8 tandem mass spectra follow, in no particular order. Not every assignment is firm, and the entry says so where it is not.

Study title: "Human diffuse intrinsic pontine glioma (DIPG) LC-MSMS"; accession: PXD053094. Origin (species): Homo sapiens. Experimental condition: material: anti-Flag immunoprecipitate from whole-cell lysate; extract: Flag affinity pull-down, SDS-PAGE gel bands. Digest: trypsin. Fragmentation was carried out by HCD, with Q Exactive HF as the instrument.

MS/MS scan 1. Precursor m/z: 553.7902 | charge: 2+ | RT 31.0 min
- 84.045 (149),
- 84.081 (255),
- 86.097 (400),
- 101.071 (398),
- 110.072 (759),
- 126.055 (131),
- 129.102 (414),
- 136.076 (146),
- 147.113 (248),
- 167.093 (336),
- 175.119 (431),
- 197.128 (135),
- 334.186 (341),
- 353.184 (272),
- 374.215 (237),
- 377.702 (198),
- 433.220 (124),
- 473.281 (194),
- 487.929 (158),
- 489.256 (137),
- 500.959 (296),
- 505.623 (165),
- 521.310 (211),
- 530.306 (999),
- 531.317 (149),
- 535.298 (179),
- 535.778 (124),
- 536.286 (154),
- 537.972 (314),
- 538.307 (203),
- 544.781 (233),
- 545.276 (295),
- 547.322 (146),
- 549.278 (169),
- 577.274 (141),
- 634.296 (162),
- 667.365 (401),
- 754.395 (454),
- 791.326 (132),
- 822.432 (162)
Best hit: unidentified
Observed mass: 1105.566 Da

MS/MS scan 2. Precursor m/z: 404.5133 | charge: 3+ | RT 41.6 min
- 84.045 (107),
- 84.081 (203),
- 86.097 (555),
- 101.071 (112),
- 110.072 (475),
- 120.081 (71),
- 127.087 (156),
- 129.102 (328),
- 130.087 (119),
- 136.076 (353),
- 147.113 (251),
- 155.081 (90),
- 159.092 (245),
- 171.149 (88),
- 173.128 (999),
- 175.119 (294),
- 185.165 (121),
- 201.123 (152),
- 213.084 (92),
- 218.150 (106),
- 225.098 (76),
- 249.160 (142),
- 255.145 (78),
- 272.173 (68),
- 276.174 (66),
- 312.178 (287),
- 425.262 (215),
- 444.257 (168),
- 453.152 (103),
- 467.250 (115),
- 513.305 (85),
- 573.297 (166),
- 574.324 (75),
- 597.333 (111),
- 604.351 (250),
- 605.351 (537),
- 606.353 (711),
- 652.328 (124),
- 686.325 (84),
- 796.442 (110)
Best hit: M[+15.9949]AD[-18.0106]HWETAPR
Confidence in the match: low
Could also be: MAD[-18.0106]HW[+15.9949]ETAPR [very low]
Localization is not certain.
Observed mass: 1210.518 Da
Peak annotations, taking the likeliest candidate: {"E-H2O immonium": 84.045, "H immonium": 110.072, "b2-CH4SO+": 155.081, "W immonium": 159.092, "y1+": 175.119, "y2-NH3+": 255.145, "y2+": 272.173, "y4+": 444.257, "b4+": 453.152, "y5+": 573.297}

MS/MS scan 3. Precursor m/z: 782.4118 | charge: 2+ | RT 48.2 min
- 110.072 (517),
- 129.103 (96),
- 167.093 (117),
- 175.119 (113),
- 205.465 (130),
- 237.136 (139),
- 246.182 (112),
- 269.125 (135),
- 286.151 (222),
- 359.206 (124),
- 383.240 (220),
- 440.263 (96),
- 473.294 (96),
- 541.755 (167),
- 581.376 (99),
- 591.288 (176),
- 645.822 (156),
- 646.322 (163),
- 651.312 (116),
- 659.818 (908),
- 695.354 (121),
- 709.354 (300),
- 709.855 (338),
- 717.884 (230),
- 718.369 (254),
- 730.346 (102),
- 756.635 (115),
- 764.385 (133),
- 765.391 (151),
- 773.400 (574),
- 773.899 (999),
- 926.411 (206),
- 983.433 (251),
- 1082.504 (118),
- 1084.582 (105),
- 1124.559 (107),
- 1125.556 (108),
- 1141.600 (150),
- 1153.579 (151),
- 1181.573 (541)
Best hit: none found
Observed mass: 1562.809 Da

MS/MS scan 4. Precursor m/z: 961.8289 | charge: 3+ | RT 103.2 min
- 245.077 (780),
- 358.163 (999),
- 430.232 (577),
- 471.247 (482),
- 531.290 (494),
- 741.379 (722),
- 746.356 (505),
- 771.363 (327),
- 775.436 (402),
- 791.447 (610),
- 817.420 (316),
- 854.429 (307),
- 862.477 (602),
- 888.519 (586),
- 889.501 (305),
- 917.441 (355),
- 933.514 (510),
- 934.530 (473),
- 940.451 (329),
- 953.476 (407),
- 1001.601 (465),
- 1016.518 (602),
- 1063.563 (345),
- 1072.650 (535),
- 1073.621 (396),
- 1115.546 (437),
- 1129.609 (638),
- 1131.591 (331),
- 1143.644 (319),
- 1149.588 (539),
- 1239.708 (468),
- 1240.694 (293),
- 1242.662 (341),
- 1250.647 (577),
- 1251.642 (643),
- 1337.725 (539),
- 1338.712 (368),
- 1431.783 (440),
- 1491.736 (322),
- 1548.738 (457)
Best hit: DRVGVQDFVLLENFTSEAAFIENLR as its M+1 isotope
Confidence in the match: low
Could also be: DRVGVQDFVLLEN[+0.9840]FTSEAAFIENLR [very low]
The 1 Da shift has two readings: isotope or deamidation.
Observed mass: 2882.465 Da (M+1 peak)
Peak annotations, taking the likeliest candidate: {"y4+": 531.290, "y6+": 791.447, "y7+": 862.477, "b8+": 917.441, "y8+": 933.514, "b9+": 1016.518, "b10+": 1129.609, "y10-H2O+": 1131.591, "y10+": 1149.588, "b11+": 1242.662, "y11+": 1250.647, "y11+ iso1": 1251.642}

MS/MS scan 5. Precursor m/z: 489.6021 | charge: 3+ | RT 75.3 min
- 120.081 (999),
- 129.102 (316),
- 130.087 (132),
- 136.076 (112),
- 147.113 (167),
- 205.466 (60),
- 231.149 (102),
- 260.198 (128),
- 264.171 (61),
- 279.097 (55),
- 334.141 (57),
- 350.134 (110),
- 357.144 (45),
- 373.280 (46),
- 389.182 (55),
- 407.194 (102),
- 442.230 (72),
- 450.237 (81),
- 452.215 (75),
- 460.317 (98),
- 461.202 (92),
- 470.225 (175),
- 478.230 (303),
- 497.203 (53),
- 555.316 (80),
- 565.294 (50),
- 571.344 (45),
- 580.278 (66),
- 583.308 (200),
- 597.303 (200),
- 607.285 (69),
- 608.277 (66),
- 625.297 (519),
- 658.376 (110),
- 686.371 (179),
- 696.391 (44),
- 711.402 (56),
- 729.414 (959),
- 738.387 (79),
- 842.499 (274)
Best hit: KYDAFLASE[-18.0106]SLIK
Confidence in the match: low
Could also be: KYDAFLAS[-18.0106]ESLIK [very low]; KYDAFLASES[-18.0106]LIK [very low]
Localization is not certain.
Observed mass: 1465.784 Da
Peak annotations, taking the likeliest candidate: {"F immonium": 120.081, "y1-H2O+": 129.102, "y1-NH3+": 130.087, "Y immonium": 136.076, "y1+": 147.113, "y2+": 260.198, "a2+": 264.171, "int. YD": 279.097, "int. DAF": 334.141, "int. YDA": 350.134, "int. ASE[-18.0106]S": 357.144, "y3+": 373.280, "b3-H2O+": 389.182, "b3+": 407.194, "a4+": 450.237, "y4+": 460.317, "b4-NH3+": 461.202, "b4+": 478.230, "int. YDAF": 497.203, "y5+": 571.344, "a5+": 597.303, "b5-H2O+": 607.285, "b5-NH3+": 608.277, "b5+": 625.297, "y6+": 658.376, "y7-H2O+": 711.402, "y7+": 729.414, "b6+": 738.387, "y8+": 842.499}

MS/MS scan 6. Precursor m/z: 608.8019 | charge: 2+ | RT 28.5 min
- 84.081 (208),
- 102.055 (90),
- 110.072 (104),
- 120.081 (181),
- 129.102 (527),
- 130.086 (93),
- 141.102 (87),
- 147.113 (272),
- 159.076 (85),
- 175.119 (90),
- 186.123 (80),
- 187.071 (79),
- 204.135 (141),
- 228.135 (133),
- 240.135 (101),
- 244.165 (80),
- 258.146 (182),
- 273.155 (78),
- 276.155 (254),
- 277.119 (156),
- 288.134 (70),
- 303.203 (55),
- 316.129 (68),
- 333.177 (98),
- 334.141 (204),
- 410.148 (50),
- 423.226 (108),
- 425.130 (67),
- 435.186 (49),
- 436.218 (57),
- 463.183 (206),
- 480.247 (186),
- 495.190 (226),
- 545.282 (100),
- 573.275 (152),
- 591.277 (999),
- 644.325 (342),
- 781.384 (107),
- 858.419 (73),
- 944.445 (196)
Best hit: [+57.0215]-SKYHPDEVGK
Confidence in the match: medium
Observed mass: 1215.589 Da
Peak annotations: {"K-NH3 immonium": 84.081, "E immonium": 102.055, "H immonium": 110.072, "y1-H2O+": 129.102, "y1-NH3+": 130.086, "y1+": 147.113, "y2-H2O+": 186.123, "y2+": 204.135, "b2+": 273.155, "y3+": 303.203, "b3+": 436.218, "a4+": 545.282, "b4+": 573.275, "y6+": 644.325, "y7+": 781.384, "y8+": 944.445}

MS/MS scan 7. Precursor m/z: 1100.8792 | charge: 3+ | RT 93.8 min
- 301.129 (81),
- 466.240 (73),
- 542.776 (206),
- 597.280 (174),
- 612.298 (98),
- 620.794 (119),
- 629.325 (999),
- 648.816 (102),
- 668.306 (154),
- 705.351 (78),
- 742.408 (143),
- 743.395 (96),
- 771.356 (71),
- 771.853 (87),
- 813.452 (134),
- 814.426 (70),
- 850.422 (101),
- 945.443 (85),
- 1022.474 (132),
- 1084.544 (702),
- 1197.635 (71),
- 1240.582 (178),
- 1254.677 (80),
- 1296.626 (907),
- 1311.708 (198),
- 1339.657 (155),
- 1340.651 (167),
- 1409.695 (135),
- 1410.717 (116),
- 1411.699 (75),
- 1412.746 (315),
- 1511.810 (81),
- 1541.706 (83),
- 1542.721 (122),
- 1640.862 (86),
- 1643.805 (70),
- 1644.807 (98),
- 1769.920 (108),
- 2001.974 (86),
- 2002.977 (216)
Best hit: SQIHMPGVGDFAVSDISFLPDPC[+71.0371]ALPEQQK as its M+3 isotope
Confidence in the match: fairly high
Intensity explained: 77%
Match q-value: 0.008
Observed mass: 3299.616 Da (M+3 peak)
Order not shown by the fragments: S1-H4, P6-V8, G9-D10, F11-A12, S14-D15, S17-F18, P20-D21, P22-C23, P26-K30
Peak annotations: {"b4+": 466.240, "y9++": 542.776, "b5+": 597.280, "y5-NH3+": 612.298, "b12++": 620.794, "y5+": 629.325, "y11++": 648.816, "int. PDPC[+71.0371]AL": 668.306, "y12++": 705.351, "y6+": 742.408, "b15++": 771.356, "b15++ iso1": 771.853, "y7+": 813.452, "b8+": 850.422, "b10+": 1022.474, "y9+": 1084.544, "b12+": 1240.582, "y11+": 1296.626, "b13+": 1339.657, "b13+ iso1": 1340.651, "b15+": 1541.706, "b15+ iso1": 1542.721, "y14+": 1643.805, "y14+ iso1": 1644.807, "b19+": 2001.974, "b19+ iso1": 2002.977}

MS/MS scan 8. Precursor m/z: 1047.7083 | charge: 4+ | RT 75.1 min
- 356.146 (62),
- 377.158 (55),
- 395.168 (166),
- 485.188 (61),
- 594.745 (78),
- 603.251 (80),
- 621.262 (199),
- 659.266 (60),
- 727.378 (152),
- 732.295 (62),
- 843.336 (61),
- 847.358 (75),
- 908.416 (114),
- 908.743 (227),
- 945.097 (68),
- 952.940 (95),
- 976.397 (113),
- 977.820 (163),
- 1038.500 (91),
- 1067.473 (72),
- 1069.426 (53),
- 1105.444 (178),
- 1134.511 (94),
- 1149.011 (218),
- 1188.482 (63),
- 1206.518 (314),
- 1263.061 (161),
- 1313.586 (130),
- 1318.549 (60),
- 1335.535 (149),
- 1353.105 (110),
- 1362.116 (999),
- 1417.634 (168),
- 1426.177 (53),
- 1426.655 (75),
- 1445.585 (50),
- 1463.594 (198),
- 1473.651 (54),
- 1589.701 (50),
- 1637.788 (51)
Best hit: EHQPEPEEETEQPTLDYNDQIEREDYEDFEYIR as its M+2 isotope
Confidence in the match: fairly high
Intensity explained: 85%
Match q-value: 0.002
Observed mass: 4186.804 Da (M+2 peak)
Order not shown by the fragments: E1-Q3, P4-E5, P6-E7, T10-E11, N18-D19, Q20-D25, Y26-D28, F29-R33
Peak annotations: {"int. EPE": 356.146, "b3-H2O+": 377.158, "b3+": 395.168, "int. EPEE": 485.188, "b10-H2O++": 594.745, "b5-H2O+": 603.251, "b5+": 621.262, "b11-H2O++": 659.266, "y5+": 727.378, "b12++": 732.295, "b7+": 847.358, "y21+++": 908.416, "y21+++ iso1": 908.743, "y14++": 952.940, "b8+": 976.397, "y16++": 1067.473, "b9+": 1105.444, "y8+": 1134.511, "y17++": 1149.011, "b10-H2O+": 1188.482, "y18++": 1206.518, "y19++": 1263.061, "y20++": 1313.586, "b11+": 1335.535, "y21-H2O++": 1353.105, "y21++": 1362.116, "y22-NH3++": 1417.634, "b12-H2O+": 1445.585, "b12+": 1463.594}